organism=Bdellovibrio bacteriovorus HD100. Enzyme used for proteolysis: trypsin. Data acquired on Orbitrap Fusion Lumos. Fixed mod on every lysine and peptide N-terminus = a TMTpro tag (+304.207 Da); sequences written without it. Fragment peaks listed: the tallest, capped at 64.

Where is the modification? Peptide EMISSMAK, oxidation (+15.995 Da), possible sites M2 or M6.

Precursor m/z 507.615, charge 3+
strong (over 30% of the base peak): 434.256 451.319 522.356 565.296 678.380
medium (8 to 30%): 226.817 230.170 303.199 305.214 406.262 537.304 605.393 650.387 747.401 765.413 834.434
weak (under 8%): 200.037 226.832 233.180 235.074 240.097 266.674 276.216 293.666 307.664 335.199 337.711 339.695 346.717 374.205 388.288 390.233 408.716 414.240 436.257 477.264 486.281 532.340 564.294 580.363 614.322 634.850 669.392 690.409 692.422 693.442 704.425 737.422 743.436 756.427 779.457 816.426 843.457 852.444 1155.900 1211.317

It sits on M6: EMISSM[Oxidation]AK. The assignment to M6 agrees with b2 at 565.296, b3 at 678.380 and b4 at 765.413, while the assignment to M2 does not.

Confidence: secure
Annotated peaks: int SM[Oxidation] (235.074), y3-CH4SO^2 (303.199), tag ion (305.214), y3^2 (335.199), a1 (406.262), b1 (434.256), y1 (451.319), precursor-CH4SO^3 (486.281), y2 (522.356), a2 (537.304), b2 (565.296), y3-CH4SO (605.393), a3 (650.387), y3 (669.392), b3 (678.380), y4-CH4SO (692.422), a4 (737.422), b4-H2O (747.401), y4 (756.427), b4 (765.413), y5-CH4SO (779.457), b5-H2O (834.434), y5 (843.457), b5 (852.444)